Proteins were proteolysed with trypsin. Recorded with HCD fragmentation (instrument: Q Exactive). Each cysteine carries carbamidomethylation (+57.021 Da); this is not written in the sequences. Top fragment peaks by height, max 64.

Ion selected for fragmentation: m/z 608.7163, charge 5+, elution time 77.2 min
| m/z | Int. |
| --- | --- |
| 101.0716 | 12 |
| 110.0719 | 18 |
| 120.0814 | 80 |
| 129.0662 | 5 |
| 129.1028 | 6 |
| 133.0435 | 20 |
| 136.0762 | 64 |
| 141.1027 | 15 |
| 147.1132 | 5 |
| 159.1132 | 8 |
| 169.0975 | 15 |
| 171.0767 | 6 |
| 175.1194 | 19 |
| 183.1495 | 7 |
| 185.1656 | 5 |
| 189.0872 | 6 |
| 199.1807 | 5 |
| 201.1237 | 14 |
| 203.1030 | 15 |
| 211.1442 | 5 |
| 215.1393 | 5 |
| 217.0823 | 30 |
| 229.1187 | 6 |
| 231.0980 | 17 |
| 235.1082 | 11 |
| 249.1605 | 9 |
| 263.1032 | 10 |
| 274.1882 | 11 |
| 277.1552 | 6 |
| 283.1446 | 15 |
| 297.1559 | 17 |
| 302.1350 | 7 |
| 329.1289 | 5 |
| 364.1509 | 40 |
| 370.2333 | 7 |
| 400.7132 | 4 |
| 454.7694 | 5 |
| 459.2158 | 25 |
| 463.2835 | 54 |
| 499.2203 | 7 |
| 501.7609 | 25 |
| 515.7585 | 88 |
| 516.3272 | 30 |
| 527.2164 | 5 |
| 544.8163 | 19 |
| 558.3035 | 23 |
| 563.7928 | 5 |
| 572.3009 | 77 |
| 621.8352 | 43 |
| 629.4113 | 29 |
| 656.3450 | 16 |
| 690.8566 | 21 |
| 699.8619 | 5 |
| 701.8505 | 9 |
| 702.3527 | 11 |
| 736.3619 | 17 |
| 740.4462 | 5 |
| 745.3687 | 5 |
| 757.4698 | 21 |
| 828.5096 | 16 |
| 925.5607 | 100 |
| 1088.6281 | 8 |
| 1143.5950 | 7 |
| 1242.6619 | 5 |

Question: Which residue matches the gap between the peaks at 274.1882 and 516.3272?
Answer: The step is 242.1390; lysine (K) with a diglycine remnant of ubiquitin has residue mass 242.1379 and matches it.

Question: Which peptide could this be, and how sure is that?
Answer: TEALNHHNLLVCSVTDFYPAQIK(+114.04)VR (confidence 99%)

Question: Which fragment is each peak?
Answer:
101.07: immonium Q
110.07: immonium H
120.08: immonium F
133.04: immonium C(cam)
136.08: immonium Y
141.10: PA-CO internal
169.10: PA internal
175.12: y1
189.09: TD-CO internal
201.12: VT internal
203.10: a2
217.08: TD internal
231.10: b2
235.11: DF-CO internal
263.10: DF internal
274.19: y2
297.16: PAQ internal
302.14: b3
364.15: TDF internal
454.77: y7-NH3^2+
459.22: b8^2+
463.28: y7^2+
515.76: b9^2+
516.33: y3
527.22: TDFY internal
544.82: y8^2+
563.79: b10-NH3^2+
572.30: b10^2+
621.84: b11^2+
629.41: y4
701.85: b12^2+
702.35: b12^2+ 13C
736.36: b13-H2O^2+
740.45: y5-NH3
745.37: b13^2+
757.47: y5
828.51: y6
925.56: y7
1088.63: y8
1143.60: b10
1242.66: b11

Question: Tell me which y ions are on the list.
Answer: y1, y2, y3, y4, y5, y6, y7 and y8.

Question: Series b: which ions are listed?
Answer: b2, b3, b8, b9, b10, b11, b12 and b13.

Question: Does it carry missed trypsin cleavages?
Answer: No missed cleavages.